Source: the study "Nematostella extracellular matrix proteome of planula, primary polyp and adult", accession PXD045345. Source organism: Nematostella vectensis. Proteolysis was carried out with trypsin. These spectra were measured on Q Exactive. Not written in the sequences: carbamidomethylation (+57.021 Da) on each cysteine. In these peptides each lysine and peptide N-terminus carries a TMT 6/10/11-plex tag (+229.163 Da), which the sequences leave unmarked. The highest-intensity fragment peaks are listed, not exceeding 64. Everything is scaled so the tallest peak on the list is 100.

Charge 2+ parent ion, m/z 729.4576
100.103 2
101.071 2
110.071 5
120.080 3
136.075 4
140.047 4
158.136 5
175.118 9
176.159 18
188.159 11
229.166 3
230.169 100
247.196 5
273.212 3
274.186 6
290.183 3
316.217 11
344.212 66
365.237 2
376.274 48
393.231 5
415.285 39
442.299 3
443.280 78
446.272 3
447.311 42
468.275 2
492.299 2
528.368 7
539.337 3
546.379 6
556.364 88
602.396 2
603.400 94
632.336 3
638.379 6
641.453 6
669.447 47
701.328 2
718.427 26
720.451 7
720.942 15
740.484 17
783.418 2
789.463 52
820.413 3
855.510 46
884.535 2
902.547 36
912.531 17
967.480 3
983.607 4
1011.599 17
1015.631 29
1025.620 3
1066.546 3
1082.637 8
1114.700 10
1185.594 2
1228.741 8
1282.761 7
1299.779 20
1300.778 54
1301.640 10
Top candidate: NVLIADGVAK
Assignment confidence: secure
Modifications: only the fixed ones
Formula: C60[13C]8H118N14[15N]2O18
Theoretical neutral mass: 1456.9019 Da
Precursor mass error: -0.9 ppm
Matched intensity: 80%
Bonds covered: 9 of 9
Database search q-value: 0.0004
Stretches of unproven order: none
Identified fragments: 230.169 is tag ion, 316.217 is a1, 344.212 is b1, 376.274 is y1, 415.285 is a2, 443.280 is b2, 447.311 is y2, 528.368 is a3, 539.337 is b3-NH3, 546.379 is y3, 556.364 is b3, 603.400 is y4, 641.453 is a4, 669.447 is b4, 718.427 is y5, 720.451 is precursor-H2O^2, 720.942 is precursor-NH3^2, 740.484 is b5, 789.463 is y6, 855.510 is b6, 884.535 is y7-H2O, 902.547 is y7, 912.531 is b7, 983.607 is a8, 1011.599 is b8, 1015.631 is y8, 1082.637 is b9, 1114.700 is y9